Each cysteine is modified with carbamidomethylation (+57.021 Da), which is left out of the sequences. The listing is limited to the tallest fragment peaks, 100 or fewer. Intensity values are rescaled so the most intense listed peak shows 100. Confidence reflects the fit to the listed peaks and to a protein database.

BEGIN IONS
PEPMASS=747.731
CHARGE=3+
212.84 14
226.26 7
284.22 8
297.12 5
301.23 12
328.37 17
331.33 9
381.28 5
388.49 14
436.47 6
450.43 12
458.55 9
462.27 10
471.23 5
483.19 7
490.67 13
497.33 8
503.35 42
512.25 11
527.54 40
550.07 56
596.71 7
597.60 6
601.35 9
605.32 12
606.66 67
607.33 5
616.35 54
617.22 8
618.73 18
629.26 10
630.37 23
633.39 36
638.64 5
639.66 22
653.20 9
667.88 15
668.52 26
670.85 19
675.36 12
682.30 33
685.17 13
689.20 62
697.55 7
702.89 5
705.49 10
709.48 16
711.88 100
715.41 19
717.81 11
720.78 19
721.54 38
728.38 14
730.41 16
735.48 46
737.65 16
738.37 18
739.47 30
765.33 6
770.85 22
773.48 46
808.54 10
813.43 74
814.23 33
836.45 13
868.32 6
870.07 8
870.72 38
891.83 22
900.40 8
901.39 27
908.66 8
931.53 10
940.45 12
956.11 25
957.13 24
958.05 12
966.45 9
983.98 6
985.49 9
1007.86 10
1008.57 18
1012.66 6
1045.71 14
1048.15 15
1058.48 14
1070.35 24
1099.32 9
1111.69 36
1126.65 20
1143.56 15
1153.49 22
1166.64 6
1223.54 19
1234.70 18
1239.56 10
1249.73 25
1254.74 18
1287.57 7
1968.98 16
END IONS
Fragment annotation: b3 at 328.37 | y3 at 331.33 | y5 at 503.35 | y11^2+ at 550.07 | y12^2+ at 606.66 | y6 at 616.35 | y6 isotope at 617.22 | y13^2+ at 670.85 | b13^2+ at 685.17 | b14^2+ at 728.38 | y14^2+ at 735.48 | y15^2+ at 770.85 | b16^2+ at 813.43 | b17^2+ at 870.07 | y18^2+ at 900.40 | b9 at 901.39 | b19^2+ at 956.11 | y20^2+ at 1007.86 | b10-H2O at 1012.66 | b11 at 1143.56
Peptide call: LITNTASAEELPQSGLIN[Deamidated]GVGR (prob. 0.98)
Chemical formula: C95H161N27O35; Organism: Serendipita vermifera; Order taken from the database: T5-S7, P12-Q13, G15-L16, N18-G19, V20-R22

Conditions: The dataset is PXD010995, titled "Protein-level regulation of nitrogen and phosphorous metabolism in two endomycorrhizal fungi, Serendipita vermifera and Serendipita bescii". Taxonomy: Serendipita vermifera MAFF 305830. Sample details: method: 2D LC-MS/MS, LTQ Orbitrap. The protease here was trypsin. Expect fragment mass errors of up to 0.5 m/z.